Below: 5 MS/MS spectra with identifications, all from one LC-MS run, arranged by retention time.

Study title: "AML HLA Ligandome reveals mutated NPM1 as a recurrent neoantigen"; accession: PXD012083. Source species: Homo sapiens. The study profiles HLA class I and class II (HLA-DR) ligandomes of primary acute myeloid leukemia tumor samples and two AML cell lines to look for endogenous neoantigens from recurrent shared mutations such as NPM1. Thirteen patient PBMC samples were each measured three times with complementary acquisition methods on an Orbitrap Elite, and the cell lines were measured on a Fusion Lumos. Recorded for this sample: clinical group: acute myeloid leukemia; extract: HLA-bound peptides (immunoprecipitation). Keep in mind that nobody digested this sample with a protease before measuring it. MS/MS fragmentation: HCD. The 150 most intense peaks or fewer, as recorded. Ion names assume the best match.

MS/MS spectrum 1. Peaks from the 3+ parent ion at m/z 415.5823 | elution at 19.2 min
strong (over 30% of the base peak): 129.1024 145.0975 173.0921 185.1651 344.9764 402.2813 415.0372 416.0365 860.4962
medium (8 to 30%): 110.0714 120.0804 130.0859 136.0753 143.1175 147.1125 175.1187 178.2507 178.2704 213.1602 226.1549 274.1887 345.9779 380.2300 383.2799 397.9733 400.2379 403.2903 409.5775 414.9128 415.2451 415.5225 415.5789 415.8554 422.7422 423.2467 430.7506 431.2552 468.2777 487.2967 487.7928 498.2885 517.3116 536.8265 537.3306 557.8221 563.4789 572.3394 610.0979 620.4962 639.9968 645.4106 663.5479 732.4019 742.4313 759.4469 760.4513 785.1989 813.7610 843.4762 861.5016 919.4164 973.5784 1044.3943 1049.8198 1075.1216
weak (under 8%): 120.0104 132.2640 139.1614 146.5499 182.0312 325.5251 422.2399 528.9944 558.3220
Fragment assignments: 147.11 is y1 +K; 402.28 is y3 +VR; 517.31 is y4 +D; 645.41 is y5 +K; 759.45 is y6 +N; 380.23 is y6^2; 860.50 is y7 +T; 430.75 is y7^2; 973.58 is y8 +I; 487.30 is y8^2; 536.83 is y9^2 +V; 572.34 is y10^2 +A; 173.09 is b2 +TA; 129.10 is y1-H2O; 130.09 is y1-NH3; 742.43 is y6-NH3; 843.48 is y7-NH3; 468.28 is b5-H2O; 145.10 is a2; 409.58 is precursor-H2O^3; 415.58 is precursor^3; 185.17 is int(VI-CO); 213.16 is int(VI); 431.26 is y7^2 iso1; 760.45 is y6 iso1; 861.50 is y7 iso1
Ranking: {"TAVITNKDVRK": 0.99}

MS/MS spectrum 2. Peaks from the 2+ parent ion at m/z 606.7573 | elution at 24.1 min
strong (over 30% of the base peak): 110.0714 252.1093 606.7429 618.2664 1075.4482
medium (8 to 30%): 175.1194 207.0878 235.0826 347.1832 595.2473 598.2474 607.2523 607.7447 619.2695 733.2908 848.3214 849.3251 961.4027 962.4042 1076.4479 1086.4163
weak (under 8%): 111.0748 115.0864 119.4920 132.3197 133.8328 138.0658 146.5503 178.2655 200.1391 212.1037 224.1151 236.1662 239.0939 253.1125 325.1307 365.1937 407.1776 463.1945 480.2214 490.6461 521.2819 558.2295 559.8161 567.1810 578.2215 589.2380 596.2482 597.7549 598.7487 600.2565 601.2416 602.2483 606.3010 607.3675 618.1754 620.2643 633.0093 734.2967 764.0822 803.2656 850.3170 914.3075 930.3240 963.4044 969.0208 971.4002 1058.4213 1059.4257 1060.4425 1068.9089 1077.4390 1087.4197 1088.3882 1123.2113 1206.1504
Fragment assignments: 175.12 is y1 +R; 618.27 is y5; 733.29 is y6 +D; 848.32 is y7 +D; 961.40 is y8 +I; 1075.45 is y9 +N; 252.11 is b2 +HN; 365.19 is b3 +I; 480.22 is b4 +D; 595.25 is b5 +D; 600.26 is y5-H2O; 601.24 is y5-NH3; 1058.42 is y9-NH3; 235.08 is b2-NH3; 347.18 is b3-H2O; 463.19 is b4-NH3; 578.22 is b5-NH3; 224.12 is a2; 597.75 is precursor-H2O^2; 598.25 is precursor-NH3^2; 212.10 is int(PN); 110.07 is immonium H; 111.07 is immonium H iso1; 253.11 is b2 iso1; 596.25 is b5 iso1; 598.75 is precursor-NH3^2 iso1; 602.25 is y5-NH3 iso1; 619.27 is y5 iso1; 734.30 is y6 iso1; 849.33 is y7 iso1; 962.40 is y8 iso1; 963.40 is y8 iso2; 1059.43 is y9-NH3 iso1; 1076.45 is y9 iso1
Ranking: {"HNIDDPNCER": 0.99}

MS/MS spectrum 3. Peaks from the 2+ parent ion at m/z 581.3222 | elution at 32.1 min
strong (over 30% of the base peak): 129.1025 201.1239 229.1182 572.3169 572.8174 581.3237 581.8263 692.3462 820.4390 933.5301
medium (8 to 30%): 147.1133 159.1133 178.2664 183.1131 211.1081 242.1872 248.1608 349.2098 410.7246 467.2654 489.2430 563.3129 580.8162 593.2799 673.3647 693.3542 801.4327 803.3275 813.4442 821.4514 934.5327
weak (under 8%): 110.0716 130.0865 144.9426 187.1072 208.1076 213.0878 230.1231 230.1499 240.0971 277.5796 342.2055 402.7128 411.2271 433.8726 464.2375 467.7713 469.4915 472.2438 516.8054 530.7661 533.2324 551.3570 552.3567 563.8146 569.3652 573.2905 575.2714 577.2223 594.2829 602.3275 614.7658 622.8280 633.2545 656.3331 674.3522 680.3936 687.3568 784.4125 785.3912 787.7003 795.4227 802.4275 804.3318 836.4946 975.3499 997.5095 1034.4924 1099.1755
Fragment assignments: 147.11 is y1 +K; 248.16 is y2 +T; 349.21 is y3 +T; 464.24 is y4 +D; 593.28 is y5 +E; 692.35 is y6 +V; 820.44 is y7 +K; 410.72 is y7^2; 933.53 is y8 +I; 467.27 is y8^2; 516.81 is y9^2 +V; 229.12 is b2 +EV; 342.21 is b3 +I; 569.37 is b5 +KV; 813.44 is b7 +ED; 129.10 is y1-H2O; 130.09 is y1-NH3; 230.15 is y2-H2O; 575.27 is y5-H2O; 211.11 is b2-H2O; 551.36 is b5-H2O; 680.39 is b6-H2O; 795.42 is b7-H2O; 997.51 is b9-H2O; 201.12 is a2; 572.32 is precursor-H2O^2; 581.32 is precursor^2; 242.19 is int(IK); 472.24 is int(KVED); 230.12 is b2 iso1; 411.23 is y7^2 iso1; 467.77 is y8^2 iso1; 552.36 is b5-H2O iso1; 572.82 is precursor-H2O^2 iso1; 581.83 is precursor^2 iso1; 594.28 is y5 iso1; 693.35 is y6 iso1; 934.53 is y8 iso1
Ranking: {"EVIKVEDTTK": 0.99}

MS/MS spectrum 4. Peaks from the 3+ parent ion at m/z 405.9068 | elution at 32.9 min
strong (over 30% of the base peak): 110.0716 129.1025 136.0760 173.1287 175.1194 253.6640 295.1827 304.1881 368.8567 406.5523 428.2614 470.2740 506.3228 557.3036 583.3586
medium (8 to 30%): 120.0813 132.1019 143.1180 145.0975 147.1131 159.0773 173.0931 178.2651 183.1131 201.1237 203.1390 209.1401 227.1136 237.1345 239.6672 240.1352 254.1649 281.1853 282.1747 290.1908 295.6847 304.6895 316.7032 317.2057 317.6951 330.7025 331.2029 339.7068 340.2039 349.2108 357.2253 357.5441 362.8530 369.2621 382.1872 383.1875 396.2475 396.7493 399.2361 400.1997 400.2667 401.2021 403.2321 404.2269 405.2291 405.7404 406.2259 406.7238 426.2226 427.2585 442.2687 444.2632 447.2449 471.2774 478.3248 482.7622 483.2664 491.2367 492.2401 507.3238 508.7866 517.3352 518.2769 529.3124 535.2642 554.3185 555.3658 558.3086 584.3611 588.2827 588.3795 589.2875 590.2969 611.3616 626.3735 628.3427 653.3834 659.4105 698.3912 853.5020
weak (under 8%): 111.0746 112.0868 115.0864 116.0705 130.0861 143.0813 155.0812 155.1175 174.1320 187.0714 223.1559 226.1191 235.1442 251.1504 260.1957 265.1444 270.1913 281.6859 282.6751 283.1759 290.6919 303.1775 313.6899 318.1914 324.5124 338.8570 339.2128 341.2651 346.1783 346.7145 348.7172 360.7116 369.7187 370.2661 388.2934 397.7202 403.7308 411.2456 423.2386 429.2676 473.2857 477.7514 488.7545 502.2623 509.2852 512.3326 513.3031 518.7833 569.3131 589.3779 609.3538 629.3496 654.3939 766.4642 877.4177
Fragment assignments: 147.11 is y1 +K; 260.20 is y2 +L; 388.29 is y3 +K; 517.34 is y4 +E; 588.38 is y5 +A; 659.41 is y6 +A; 270.19 is b2 +RL; 357.23 is b3 +S; 428.26 is b4 +A; 557.30 is b5 +E; 628.34 is b6 +A; 129.10 is y1-H2O; 130.09 is y1-NH3; 339.21 is b3-H2O; 340.20 is b3-NH3; 400.27 is a4; 529.31 is a5; 112.09 is immonium R-NH3; 429.27 is b4 iso1; 558.31 is b5 iso1; 589.38 is y5 iso1; 629.35 is b6 iso1
Ranking: {"RLSAEAAEKLK": 0.90}

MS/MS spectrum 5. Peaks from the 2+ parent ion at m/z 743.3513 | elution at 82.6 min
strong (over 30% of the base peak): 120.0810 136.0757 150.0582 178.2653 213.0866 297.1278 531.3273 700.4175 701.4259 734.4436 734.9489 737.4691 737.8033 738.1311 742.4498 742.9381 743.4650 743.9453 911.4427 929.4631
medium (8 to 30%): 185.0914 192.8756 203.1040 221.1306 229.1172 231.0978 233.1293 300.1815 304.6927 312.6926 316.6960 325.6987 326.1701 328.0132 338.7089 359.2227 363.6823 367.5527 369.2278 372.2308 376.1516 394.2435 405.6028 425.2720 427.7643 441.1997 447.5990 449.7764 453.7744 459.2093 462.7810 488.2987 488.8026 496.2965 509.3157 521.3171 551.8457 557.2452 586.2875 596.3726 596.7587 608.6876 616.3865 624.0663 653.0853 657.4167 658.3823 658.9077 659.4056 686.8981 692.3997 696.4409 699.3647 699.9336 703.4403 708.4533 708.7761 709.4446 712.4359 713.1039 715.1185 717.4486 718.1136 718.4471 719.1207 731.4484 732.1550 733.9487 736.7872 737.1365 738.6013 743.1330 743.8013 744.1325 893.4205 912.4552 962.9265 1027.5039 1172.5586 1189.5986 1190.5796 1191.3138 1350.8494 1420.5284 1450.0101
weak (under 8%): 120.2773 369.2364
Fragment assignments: 150.06 is y1 +M; 297.13 is y2 +F; 557.25 is y4 +PY; 1027.50 is y8; 231.10 is b2 +ET; 459.21 is b4 +ID; 929.46 is b8; 213.09 is b2-H2O; 326.17 is b3-H2O; 441.20 is b4-H2O; 911.44 is b8-H2O; 1172.56 is b10-NH3; 586.29 is b10-H2O^2; 203.10 is a2; 376.15 is int(DPY); 120.08 is immonium F; 136.08 is immonium Y
Ranking: {"ETIDINKDPYFM": 0.90}